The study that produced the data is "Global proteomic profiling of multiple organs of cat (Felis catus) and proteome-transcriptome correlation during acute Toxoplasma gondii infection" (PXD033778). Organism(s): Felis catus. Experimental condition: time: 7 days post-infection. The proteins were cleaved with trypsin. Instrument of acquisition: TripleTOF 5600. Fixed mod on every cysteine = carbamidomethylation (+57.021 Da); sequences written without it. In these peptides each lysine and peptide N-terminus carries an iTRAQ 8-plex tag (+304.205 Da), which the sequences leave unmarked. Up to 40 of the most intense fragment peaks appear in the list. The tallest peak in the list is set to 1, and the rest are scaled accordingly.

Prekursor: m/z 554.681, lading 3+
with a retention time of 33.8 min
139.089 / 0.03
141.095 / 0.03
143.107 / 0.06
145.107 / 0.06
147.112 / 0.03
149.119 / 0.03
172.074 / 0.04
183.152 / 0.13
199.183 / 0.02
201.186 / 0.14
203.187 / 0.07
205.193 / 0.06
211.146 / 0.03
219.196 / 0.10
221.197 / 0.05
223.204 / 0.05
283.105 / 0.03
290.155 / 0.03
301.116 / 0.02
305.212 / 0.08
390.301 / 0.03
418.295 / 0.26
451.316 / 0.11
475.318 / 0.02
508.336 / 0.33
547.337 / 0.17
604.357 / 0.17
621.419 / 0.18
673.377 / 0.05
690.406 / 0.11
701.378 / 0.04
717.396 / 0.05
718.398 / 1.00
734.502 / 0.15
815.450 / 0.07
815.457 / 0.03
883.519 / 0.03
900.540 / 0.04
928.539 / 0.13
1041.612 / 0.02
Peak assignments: 451.32 -> y1+ +K, 508.34 -> y2+ +G, 621.42 -> y3+ +L, 734.50 -> y4+ +I, 418.30 -> b1+ +L, 547.34 -> b2+ +E, 604.36 -> b3+ +G, 718.40 -> b4+ +N, 815.46 -> b5+ +P, 928.54 -> b6+ +I, 1041.61 -> b7+ +I, 701.38 -> b4-NH3+, 390.30 -> a1+, 690.41 -> a4+, 900.54 -> a6+, 305.21 -> cleaved tag
Match: LEGNPIILGK (confidence 99%)
Chemical formula: C62[13C]14H132N18[15N]2O20
Calculated monoisotopic mass: 1661.0337 Da
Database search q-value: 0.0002
Species: Felis catus
Precursor neutral mass: 1661.021 Da
Order not fixed by the main ion series: none